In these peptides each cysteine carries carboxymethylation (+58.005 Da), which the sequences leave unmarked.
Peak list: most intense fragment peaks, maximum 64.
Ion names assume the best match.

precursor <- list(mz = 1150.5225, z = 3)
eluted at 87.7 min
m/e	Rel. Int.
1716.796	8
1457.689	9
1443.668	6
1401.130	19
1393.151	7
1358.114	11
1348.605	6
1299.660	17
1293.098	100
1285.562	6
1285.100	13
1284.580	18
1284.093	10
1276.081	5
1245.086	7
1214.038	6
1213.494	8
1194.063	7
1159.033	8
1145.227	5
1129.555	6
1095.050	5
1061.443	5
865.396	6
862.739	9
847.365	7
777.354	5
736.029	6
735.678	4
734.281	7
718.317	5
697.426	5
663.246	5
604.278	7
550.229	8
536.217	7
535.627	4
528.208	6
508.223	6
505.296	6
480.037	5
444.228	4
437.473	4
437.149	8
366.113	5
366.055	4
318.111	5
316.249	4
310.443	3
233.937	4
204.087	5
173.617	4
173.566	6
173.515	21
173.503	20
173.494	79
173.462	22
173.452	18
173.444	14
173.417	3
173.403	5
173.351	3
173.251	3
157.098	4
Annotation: y5 (505.296), y10 (1129.555), y13 (1443.668), y16 (1716.796), y24 2+ (1159.033), y27 2+ (1293.098), y29 2+ (1401.130), y30 2+ (1457.689), b2 (157.098), b3 (318.111), b5 (536.217), y27-H2O 2+ (1284.093), y27-NH3 2+ (1284.580), y28-H2O 2+ (1348.605), b7-H2O (718.317), b8-H2O (847.365), a5 (508.223), int. GCF (366.113), int. GCFA (437.149)
Best candidate: VGCFALSEPGNGSDAGAAATTAQADHDSWVLSGTK, 90%
PTMs: only the fixed ones; Chemical formula: C145H221N41O55S; Monoisotopic mass: 3448.5477 Da; Mass error: -0.6 ppm; Explained intensity: 37%; Bonds covered: 10 of 34; Neutral mass: 3448.546 Da; Residues the ladder does not order: V1-G2, F4-A5, S7-E8, P9-N11, G12-A19, T20-A22, Q23-D25, H26-V30, L31-K35

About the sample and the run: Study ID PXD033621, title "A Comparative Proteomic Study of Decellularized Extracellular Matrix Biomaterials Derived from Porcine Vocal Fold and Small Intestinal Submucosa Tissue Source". Taxonomy: Sus scrofa. The sample: material: vocal fold; treatment: native (not decellularized). Protease used: trypsin. MS/MS acquired on Orbitrap Fusion.